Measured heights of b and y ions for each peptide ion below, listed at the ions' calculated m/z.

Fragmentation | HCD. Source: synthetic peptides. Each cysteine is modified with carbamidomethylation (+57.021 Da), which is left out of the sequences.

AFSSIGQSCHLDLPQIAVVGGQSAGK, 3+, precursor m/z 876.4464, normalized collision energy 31
147.113|15 = y1
204.134|10 = y2
219.113|27 = b2
275.171|9 = y3
306.145|12 = b3
362.203|21 = y4
393.177|4 = b4
490.262|5 = y5
547.283|20 = y6
604.305|100 = y7
606.341|27 = y13++
652.290|14 = b12++
703.373|93 = y8
708.832|11 = b13++
757.359|6 = b14++
802.442|67 = y9
821.388|26 = b15++
873.479|92 = y10
877.930|7 = b16++
913.449|11 = b17++
986.563|33 = y11
1061.539|27 = y21++
1118.081|8 = y22++
1161.597|7 = y23++
1205.113|18 = y24++
1211.674|26 = y13
1303.574|23 = b12
1416.658|50 = b13

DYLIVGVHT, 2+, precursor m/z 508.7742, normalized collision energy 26
120.066|3 = y1
257.124|25 = y2
279.098|95 = b2
313.187|2 = y6++
356.193|4 = y3
369.729|7 = y7++
392.182|83 = b3
413.214|41 = y4
449.245|1 = b8++
451.261|1 = y8++
505.266|22 = b4
512.283|100 = y5
604.334|4 = b5
625.367|93 = y6
661.356|2 = b6
738.451|66 = y7
897.483|1 = b8

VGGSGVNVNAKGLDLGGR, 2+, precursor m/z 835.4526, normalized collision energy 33
157.097|8 = b2
175.119|8 = y1
214.119|15 = b3
232.140|5 = y2
289.162|20 = y3
301.151|8 = b4
358.172|36 = b5
402.246|97 = y4
457.241|16 = b6
492.267|1 = b11++
500.780|5 = y10++
517.273|25 = y5
550.315|5 = y11++
571.283|20 = b7
607.336|23 = y12++
630.357|12 = y6
656.870|9 = y13++
670.352|16 = b8
685.381|19 = y14++
687.378|92 = y7
719.886|2 = b16++
728.897|11 = y15++
748.397|3 = b17++
757.408|19 = y16++
784.395|4 = b9
785.918|28 = y17++
815.473|47 = y8
855.432|7 = b10
886.510|42 = y9
983.527|24 = b11
1000.553|100 = y10
1040.548|3 = b12
1099.622|37 = y11
1153.632|3 = b13
1213.665|70 = y12
1268.659|11 = b14
1312.733|6 = y13
1369.755|7 = y14

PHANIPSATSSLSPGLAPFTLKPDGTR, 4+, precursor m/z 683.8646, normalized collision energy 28
175.119|1 = y1
225.126|1 = y6+++
235.119|1 = b2
273.138|1 = y5++
333.188|6 = y3
337.185|1 = y6++
359.188|1 = b7++
394.706|3 = b8++
420.199|1 = b4
445.230|6 = b9++
488.746|2 = b10++
490.609|46 = y14+++
519.619|12 = y15+++
532.262|5 = b11++
533.283|4 = b5
545.268|8 = y5
566.311|14 = y10++
588.804|3 = b12++
601.830|9 = y11++
632.320|12 = b13++
658.372|4 = y12++
673.363|2 = y6
680.846|1 = b14++
686.883|13 = y13++
717.368|2 = b7
735.409|100 = y14++
778.925|38 = y15++
786.447|1 = y7
788.405|5 = b8
835.467|5 = y16++
878.983|3 = y17++
887.495|1 = y8
889.453|3 = b9
922.499|2 = y18++
923.478|2 = b19++
974.002|1 = b20++
976.485|2 = b10
1034.563|1 = y9
1063.517|6 = b11
1131.616|11 = y10
1176.601|3 = b12
1202.653|1 = y11
1263.633|4 = b13

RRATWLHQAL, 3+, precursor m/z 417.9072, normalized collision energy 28
132.102|11 = y1
203.139|9 = y2
331.198|1 = y3
336.190|3 = b5++
392.732|15 = b6++
461.262|100 = b7++
468.257|2 = y4
525.291|19 = b8++
560.810|7 = b9++
767.420|3 = y6
784.458|5 = b6

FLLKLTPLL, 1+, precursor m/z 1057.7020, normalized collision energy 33
245.186|3 = y2
261.160|100 = b2
342.239|16 = y3
374.244|39 = b3
443.286|12 = y4
502.339|18 = b4
615.423|77 = b5
684.465|10 = y6
716.471|69 = b6
797.549|5 = y7
813.523|4 = b7

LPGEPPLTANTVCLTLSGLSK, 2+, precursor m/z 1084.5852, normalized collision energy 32
147.113|2 = y1
211.144|5 = b2
234.145|10 = y2
268.166|3 = b3
347.229|2 = y3
397.208|16 = b4
404.250|8 = y4
491.282|11 = y5
494.261|2 = b5
591.314|3 = b6
604.366|5 = y6
704.398|4 = b7
705.414|6 = y7
805.445|2 = b8
818.498|2 = y8
837.958|5 = y16++
876.483|1 = b9
886.485|100 = y17++
978.529|8 = y9
979.517|3 = y19++
990.525|1 = b10
1028.043|8 = y20++
1077.597|4 = y10
1178.645|4 = y11
1190.642|3 = b12
1292.688|6 = y12
1350.672|1 = b13
1363.725|7 = y13
1464.773|8 = y14
1674.909|8 = y16
1771.962|12 = y17
1958.026|1 = y19

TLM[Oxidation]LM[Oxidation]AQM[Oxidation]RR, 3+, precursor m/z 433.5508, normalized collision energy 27
175.119|3 = y1
215.139|18 = b2
339.179|3 = y5++
362.174|4 = b3
412.697|7 = y6++
469.239|35 = y7++
478.255|1 = y3
542.757|100 = y8++
599.299|12 = y9++
693.331|1 = b6

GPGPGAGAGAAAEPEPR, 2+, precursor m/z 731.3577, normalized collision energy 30
155.081|21 = b2
175.119|7 = y1
212.103|15 = b3
272.172|71 = y2
309.156|9 = b4
366.177|19 = b5
437.214|34 = b6
494.236|7 = b7
498.267|63 = y4
565.273|12 = b8
622.294|4 = b9
625.810|79 = y14++
627.310|11 = y5
654.321|24 = y15++
693.331|5 = b10
698.347|17 = y6
702.847|26 = y16++
764.369|5 = b11
769.384|25 = y7
835.406|4 = b12
840.421|20 = y8
897.442|58 = y9
964.448|10 = b13
968.480|28 = y10
1025.501|100 = y11
1096.538|20 = y12
1153.560|16 = y13
1190.544|10 = b15
1250.612|8 = y14
1307.634|31 = y15